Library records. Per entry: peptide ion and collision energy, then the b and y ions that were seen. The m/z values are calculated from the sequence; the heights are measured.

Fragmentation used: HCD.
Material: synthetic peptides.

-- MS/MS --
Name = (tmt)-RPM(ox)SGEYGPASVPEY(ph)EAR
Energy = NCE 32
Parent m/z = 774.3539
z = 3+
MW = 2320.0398
        mz       Int.      label
--------------------------------
   175.119       9.00         y1
   246.156      13.00         y2
   386.271       3.00         b1
   422.665      37.01     y6(2+)
   452.231      12.00     b6(2+)
   472.200       3.00     y7(2+)
   533.763       5.00     b7(2+)
   562.274      14.00     b8(2+)
   599.761       9.00    y10(2+)
   610.800       6.00     b9(2+)
   618.228       6.00         y4
   646.319      25.00    b10(2+)
   689.835      41.99    b11(2+)
   739.369      30.00    b12(2+)
   844.324     100.00         y6
   852.417       2.00    b14(2+)
   903.456       5.00         b6
   943.392       9.00         y7
  1030.424      16.00         y8
  1038.453       5.00    b16(2+)
  1066.519       3.00         b7
  1101.461       6.00         y9
  1123.540       7.00         b8
  1198.514       7.00        y10
  1255.535       5.00        y11
  1418.599       2.00        y12
  1477.731       4.00        b12

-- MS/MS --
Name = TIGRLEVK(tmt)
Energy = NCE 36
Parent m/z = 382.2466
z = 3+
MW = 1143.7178
        mz       Int.      label
--------------------------------
   214.634       2.00     b4(2+)
   215.139       5.00         b2
   271.176       2.00     b5(2+)
   376.276      45.00         y1
   428.262       7.00         b4
   437.290       3.00     y5(2+)
   465.800     100.00     y6(2+)
   475.344      21.00         y2
   522.342      23.00     y7(2+)
   541.346       2.00         b5
   604.387      15.00         y3
   670.388       2.00         b6
   717.471      12.00         y4

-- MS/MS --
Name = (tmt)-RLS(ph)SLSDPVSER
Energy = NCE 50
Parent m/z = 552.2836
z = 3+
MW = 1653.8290
        mz       Int.      label
--------------------------------
   175.119     100.00         y1
   193.639      66.02     b1(2+)
   250.181       5.00     b2(2+)
   294.161       3.00     y5(2+)
   304.162       7.00         y2
   333.681       1.00     b3(2+)
   386.271      14.00         b1
   391.194      26.00         y3
   395.190       4.00     y7(2+)
   490.262      17.00         y4
   499.355       3.00         b2
   534.768       1.00     b7(2+)
   587.315      81.01         y5
   702.342       1.00         y6
   789.374       2.00         y7